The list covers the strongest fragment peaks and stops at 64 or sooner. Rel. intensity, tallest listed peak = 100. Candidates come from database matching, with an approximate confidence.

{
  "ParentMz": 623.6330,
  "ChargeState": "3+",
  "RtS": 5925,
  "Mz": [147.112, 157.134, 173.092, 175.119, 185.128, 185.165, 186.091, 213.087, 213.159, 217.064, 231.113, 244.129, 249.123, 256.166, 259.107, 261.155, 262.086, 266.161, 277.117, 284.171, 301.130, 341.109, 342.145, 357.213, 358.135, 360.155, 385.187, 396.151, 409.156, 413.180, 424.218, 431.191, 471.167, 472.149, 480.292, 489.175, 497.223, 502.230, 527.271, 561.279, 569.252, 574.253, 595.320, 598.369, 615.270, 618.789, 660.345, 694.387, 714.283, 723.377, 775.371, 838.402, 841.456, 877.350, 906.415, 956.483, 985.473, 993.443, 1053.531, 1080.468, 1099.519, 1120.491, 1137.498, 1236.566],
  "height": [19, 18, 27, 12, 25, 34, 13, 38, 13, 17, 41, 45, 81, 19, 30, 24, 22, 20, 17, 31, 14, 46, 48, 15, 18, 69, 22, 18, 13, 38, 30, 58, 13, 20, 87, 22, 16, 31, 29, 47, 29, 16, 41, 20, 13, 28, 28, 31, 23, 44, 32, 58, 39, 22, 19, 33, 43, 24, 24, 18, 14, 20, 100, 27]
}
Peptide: EFTAALVGSSMDVHYNK, probability 0.95
Chemical formula: C82H125N21O27S; Share of listed intensity explained: 48%; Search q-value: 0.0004; Protein: UDP-N-acetylmuramoyl-tripeptide--D-alanyl-D-alanine ligase (murF, Q6MIF5); Protein positions: 123-139; Protein's organism: Bdellovibrio bacteriovorus; Precursor neutral mass: 1867.877 Da; Order not shown by the fragments: E1-F2, T3-L6
Fragment annotation:
- 147.112: y1
- 157.134: AL-CO internal
- 173.092: TA internal
- 185.128: AL internal
- 185.165: LV-CO internal
- 213.159: LV internal
- 244.129: y2-NH3
- 249.123: a2
- 256.166: AAL internal
- 259.107: b2-H2O
- 261.155: y2
- 277.117: b2
- 301.130: HY internal
- 357.213: TAAL internal
- 360.155: b3-H2O
- 424.218: y3
- 431.191: b4-H2O
- 497.223: y8++
- 502.230: b5-H2O
- 561.279: y4
- 569.252: y10++
- 618.789: y11++
- 660.345: y5
- 775.371: y6
- 906.415: y7
- 993.443: y8
- 1080.468: y9
- 1137.498: y10
- 1236.566: y11
Probably co-isolated: M(ox)NFDSNSLFR, 2+, precursor 623.78. Ions: y1 175.119, b2 262.086, b3 409.156, y6 723.377, y7 838.402, y8 985.473, y9 1099.519

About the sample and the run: The sample: organism: Bdellovibrio bacteriovorus; material: cells; extract: whole cell extract; method: Q Exactive, HCD, 120 min gradient. Proteolysis: trypsin. Frag. method: HCD.